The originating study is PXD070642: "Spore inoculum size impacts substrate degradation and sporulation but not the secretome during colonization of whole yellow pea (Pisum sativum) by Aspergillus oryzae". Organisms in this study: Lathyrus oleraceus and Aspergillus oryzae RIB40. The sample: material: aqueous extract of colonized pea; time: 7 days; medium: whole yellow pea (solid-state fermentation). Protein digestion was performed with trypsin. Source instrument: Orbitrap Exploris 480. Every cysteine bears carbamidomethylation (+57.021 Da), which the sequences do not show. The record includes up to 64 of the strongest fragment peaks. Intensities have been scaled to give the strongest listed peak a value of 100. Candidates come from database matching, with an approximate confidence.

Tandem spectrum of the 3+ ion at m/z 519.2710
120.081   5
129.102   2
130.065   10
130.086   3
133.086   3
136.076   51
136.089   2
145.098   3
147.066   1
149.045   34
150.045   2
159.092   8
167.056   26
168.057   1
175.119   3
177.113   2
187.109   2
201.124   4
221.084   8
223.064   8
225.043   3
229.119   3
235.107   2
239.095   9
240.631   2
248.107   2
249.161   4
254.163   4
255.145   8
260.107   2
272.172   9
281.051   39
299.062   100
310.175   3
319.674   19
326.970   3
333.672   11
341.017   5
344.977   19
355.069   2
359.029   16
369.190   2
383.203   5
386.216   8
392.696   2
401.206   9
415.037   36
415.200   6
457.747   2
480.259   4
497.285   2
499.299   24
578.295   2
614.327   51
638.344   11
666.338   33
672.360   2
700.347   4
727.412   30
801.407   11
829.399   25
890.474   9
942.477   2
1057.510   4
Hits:
#1 PREPWYLDINPR: 0.99
Formula: C72H106N20O19
Calculated mass: 1554.7943 Da
Mass error: -2.0 ppm
Share of listed intensity explained: 45%
Bonds covered: 10 of 11
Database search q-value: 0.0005
Matched peaks: 175.119 [y1], 272.172 [y2], 386.216 [y3], 499.299 [y4], 614.327 [y5], 727.412 [y6], 890.474 [y7], 254.163 [b2], 383.203 [b3], 480.259 [b4], 240.631 [b4++], 666.338 [b5], 333.672 [b5++], 829.399 [b6], 415.200 [b6++], 942.477 [b7], 1057.510 [b8], 255.145 [y2-NH3], 369.190 [y3-NH3], 578.295 [y9-H2O++], 638.344 [a5], 801.407 [a6], 201.124 [LD-CO internal], 229.119 [LD internal], 136.076 [imm. Y], 159.092 [imm. W]